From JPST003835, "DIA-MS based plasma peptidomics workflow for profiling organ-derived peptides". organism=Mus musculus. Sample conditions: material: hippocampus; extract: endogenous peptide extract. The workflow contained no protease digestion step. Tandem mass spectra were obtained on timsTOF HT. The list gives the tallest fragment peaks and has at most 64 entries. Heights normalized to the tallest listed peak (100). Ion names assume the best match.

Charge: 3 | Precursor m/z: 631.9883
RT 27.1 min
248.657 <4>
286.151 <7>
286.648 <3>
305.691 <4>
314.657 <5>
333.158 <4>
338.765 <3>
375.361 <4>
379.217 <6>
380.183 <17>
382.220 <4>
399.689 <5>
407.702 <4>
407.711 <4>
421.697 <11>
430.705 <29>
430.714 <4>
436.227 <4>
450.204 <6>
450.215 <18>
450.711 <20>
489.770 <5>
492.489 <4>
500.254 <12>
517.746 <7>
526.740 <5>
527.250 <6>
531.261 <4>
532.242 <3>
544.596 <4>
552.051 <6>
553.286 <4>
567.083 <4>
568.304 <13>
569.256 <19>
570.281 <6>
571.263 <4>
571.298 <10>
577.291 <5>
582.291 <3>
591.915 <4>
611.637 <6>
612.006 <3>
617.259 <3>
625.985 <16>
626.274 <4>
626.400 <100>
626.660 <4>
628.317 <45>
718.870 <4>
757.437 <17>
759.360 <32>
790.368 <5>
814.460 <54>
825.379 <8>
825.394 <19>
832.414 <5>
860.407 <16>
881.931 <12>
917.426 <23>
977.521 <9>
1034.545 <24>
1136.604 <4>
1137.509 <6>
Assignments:
  286.151 b6(2+)
  314.657 b7(2+)
  379.217 y6(2+)
  380.183 b8(2+)
  382.220 int PRQ
  421.697 b9-H2O(2+)
  430.705 b9(2+)
  450.215 b10-H2O(2+)
  450.711 b10-NH3(2+)
  500.254 b5
  532.242 b11-NH3(2+)
  553.286 b6-H2O
  568.304 y10(2+)
  569.256 b12(2+)
  571.298 b6
  625.985 p-H2O(3+)
  626.274 b13-NH3(2+)
  626.400 y5
  628.317 b7
  757.437 y6
  759.360 b8
  814.460 y7
  825.379 b16(2+)
  832.414 y16-NH3(2+)
  860.407 b9
  881.931 b17(2+)
  917.426 b10
  977.521 y8
  1034.545 y9
  1137.509 b12
Assignment: RGASQAGMTGYGMPRQIL, very strong, 99%
Modifications: none | Elemental formula: C79H132N26O24S2 | Monoisotopic mass: 1892.9349 Da | Precursor error: +4.3 ppm | Cleavages seen: 11 of 17 | Source protein: Transgelin-2 (Tagln2, Q9WVA4) | Neutral mass: 1892.943 Da